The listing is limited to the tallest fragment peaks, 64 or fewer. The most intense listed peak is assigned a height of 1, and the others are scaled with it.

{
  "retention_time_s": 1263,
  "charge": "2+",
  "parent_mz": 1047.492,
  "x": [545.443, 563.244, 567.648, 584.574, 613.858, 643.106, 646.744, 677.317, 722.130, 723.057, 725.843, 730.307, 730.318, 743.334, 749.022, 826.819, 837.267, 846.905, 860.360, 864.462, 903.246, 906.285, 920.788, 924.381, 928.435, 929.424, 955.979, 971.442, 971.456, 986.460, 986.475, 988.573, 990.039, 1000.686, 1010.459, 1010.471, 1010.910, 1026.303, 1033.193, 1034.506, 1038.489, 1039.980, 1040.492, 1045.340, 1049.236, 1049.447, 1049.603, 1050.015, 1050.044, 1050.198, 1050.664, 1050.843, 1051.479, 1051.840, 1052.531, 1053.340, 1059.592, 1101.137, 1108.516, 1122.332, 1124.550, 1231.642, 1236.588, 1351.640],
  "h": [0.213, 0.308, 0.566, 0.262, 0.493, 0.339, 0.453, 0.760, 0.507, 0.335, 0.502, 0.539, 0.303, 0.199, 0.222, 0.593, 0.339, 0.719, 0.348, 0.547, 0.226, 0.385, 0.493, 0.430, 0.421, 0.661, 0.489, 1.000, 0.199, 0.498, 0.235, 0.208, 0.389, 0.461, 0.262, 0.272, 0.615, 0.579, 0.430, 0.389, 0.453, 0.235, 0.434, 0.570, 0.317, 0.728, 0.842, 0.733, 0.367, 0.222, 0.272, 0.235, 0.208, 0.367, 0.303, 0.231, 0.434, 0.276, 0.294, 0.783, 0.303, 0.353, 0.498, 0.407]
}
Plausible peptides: {"(ac)-AASRDADEIHKDVQNYYG": 0.90}
PTMs: acetylation on the N-terminus; Molecular formula: C89H132N26O33; Share of listed intensity explained: 18%; Cleavages seen: 7 of 17; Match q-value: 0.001; Neutral mass: 2092.969 Da
Peak assignments:
| m/z | ion |
|---|---|
| 743.334 | y6 |
| 986.460 | y8 |
| 971.442 | b9 |
| 1108.516 | b10 |
| 1236.588 | b11 |
| 1351.640 | b12 |
| 725.843 | b13++ |
| 846.905 | b15++ |
| 928.435 | b16++ |
| 1038.489 | precursor-H2O++ |

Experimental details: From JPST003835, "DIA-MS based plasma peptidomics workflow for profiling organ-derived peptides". The sample was sourced from Mus musculus. Conditions of this sample: material: liver; extract: endogenous peptide extract. Note that the peptides were measured with no protease digestion. Analysis was carried out on timsTOF HT.